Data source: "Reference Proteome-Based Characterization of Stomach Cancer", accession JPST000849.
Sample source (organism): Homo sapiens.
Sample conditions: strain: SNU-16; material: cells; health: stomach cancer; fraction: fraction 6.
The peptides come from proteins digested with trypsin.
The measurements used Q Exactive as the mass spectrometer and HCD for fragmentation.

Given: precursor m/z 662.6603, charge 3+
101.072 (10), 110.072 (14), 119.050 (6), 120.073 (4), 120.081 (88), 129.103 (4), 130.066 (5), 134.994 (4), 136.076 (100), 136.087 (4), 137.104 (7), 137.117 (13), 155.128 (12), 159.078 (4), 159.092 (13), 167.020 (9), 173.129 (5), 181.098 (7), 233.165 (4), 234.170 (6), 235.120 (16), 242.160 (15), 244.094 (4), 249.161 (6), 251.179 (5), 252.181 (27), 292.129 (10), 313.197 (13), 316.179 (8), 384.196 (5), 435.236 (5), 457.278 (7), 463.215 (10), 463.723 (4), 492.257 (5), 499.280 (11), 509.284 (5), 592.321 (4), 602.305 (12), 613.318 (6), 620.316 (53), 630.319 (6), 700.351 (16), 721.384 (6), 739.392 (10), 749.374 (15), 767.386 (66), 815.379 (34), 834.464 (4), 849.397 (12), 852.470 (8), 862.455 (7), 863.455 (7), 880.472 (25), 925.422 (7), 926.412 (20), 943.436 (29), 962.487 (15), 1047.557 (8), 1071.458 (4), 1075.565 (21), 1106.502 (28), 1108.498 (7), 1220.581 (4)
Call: HPVTGQFLYQDSNWASK[+8.0142]
ID confidence: 0.99
Formula: C84[13C]6H128N22[15N]2O27; Cleavages seen: 14 of 16; Protein: Transferrin receptor protein 1 (TFRC, P02786); Position in protein: 515-531; Taxon: Homo sapiens; Observed mass: 1984.959 Da; Residues the ladder does not order: H1-P2, V3-T4
Fragment assignments: y1 +K[+8.0142] (155.128); y2 +S (242.160); y3 +A (313.197); y4 +W (499.280); y5 +N (613.318); y6 +S (700.351); y7 +D (815.379); y8 +Q (943.436); y9 +Y (1106.502); b2 +HP (235.120); b4 +VT (435.236); b5 +G (492.257); b6 +Q (620.316); b7 +F (767.386); b7++ (384.196); b8 +L (880.472); y1-H2O (137.117); y8-H2O (925.422); y8-NH3 (926.412); y8-H2O++ (463.215); b3-H2O (316.179); b6-H2O (602.305); b7-H2O (749.374); b8-H2O (862.455); a6 (592.321); a7 (739.392); a8 (852.470); int. TG (159.078); int. QD (244.094); int. YQ (292.129); immonium Q (101.072); immonium H (110.072); immonium F (120.081); immonium Y (136.076); immonium W (159.092); b8-H2O M+1 (863.455)